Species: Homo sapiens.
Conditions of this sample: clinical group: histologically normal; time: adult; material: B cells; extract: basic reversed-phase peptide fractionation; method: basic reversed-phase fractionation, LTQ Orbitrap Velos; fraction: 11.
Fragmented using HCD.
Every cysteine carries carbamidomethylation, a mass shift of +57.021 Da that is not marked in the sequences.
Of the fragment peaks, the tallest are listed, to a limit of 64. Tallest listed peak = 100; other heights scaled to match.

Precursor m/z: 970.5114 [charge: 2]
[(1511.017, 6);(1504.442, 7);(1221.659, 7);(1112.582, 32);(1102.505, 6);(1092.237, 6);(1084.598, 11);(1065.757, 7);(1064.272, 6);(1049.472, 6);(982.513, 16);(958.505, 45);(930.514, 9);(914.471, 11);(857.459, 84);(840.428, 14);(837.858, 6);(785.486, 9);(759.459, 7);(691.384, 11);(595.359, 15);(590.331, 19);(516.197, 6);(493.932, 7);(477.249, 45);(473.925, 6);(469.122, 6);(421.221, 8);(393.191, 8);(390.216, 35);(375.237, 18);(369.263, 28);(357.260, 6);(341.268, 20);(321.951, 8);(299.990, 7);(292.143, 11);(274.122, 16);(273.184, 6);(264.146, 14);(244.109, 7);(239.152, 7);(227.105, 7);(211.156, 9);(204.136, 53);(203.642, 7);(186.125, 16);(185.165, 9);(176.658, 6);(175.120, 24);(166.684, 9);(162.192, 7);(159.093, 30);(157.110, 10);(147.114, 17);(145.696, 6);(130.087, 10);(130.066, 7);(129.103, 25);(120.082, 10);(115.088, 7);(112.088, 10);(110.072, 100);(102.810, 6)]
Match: RVLPEFDTPGHTLSWGK
Chance of being right: 99%
Also possible: none close
Modifications: none
Molecular formula: C89H134N24O25
Share of listed intensity explained: 70%
Cleavages seen: 11 of 16
Protein: Beta-hexosaminidase subunit beta (HEXB, P07686)
Position in protein: 284-300
Observed mass: 1939.008 Da
Order not fixed by the main ion series: R1-L3, P4-E5, F6-D7, P9-G10
Ion assignments:
m/z 110.072: imm. H
m/z 112.088: imm. R-NH3
m/z 120.082: imm. F
m/z 129.103: y1-H2O
m/z 130.087: y1-NH3
m/z 147.114: y1
m/z 159.093: imm. W
m/z 186.125: y2-H2O
m/z 204.136: y2
m/z 227.105: int. PE
m/z 239.152: b2-NH3
m/z 244.109: int. WG
m/z 274.122: int. SW
m/z 292.143: int. PGH
m/z 341.268: a3
m/z 369.263: b3
m/z 390.216: y3
m/z 393.191: int. TPGH
m/z 477.249: y4
m/z 590.331: y5
m/z 595.359: b5
m/z 691.384: y6
m/z 840.428: b7-NH3
m/z 857.459: b7
m/z 930.514: a8
m/z 958.505: b8
m/z 982.513: y9
m/z 1112.582: b10